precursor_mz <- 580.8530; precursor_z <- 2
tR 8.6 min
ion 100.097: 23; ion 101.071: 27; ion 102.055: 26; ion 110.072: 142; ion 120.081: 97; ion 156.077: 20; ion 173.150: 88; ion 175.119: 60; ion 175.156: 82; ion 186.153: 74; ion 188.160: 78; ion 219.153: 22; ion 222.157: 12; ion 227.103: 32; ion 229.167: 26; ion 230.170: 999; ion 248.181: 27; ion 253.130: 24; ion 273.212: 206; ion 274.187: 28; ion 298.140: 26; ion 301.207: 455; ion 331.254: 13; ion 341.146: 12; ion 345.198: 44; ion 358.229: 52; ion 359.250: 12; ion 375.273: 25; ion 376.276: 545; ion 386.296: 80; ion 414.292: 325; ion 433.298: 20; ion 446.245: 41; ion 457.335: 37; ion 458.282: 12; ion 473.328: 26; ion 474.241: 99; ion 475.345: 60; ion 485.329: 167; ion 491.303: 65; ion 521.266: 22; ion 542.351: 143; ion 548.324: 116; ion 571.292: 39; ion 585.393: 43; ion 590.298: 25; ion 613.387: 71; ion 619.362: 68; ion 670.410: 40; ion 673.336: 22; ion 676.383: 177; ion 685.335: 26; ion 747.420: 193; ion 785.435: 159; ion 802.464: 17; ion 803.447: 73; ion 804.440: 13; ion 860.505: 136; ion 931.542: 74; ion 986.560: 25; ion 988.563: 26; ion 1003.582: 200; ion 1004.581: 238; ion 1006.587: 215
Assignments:
376.276  y1
491.303  y2
548.324  y3
619.362  y4
676.383  y5
747.420  y6
860.505  y7
301.207  b1
414.292  b2
485.329  b3
542.351  b4
613.387  b5
670.410  b6
785.435  b7
359.250  y1-NH3
273.212  a1
386.296  a2
457.335  a3
585.393  a5
230.170  intact tag
Candidates, best first: {"[TMT6plex]-ALAGAGDK[TMT6plex]": "99%"}
Mods: a TMT 6/10/11-plex tag on the N-terminus and a TMT 6/10/11-plex tag on K8
Molecular formula: C45[13C]8H91N11[15N]2O15
Error: -4.5 ppm
Backbone bonds with an ion: 7 of 7
Protein's organism: Danio rerio
Order not shown by the fragments: none

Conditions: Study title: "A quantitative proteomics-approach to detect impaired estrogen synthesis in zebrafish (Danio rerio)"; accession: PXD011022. Taxonomy: Danio rerio. Proteins were subjected to digestion with trypsin. Tandem mass spectra were obtained on Q Exactive.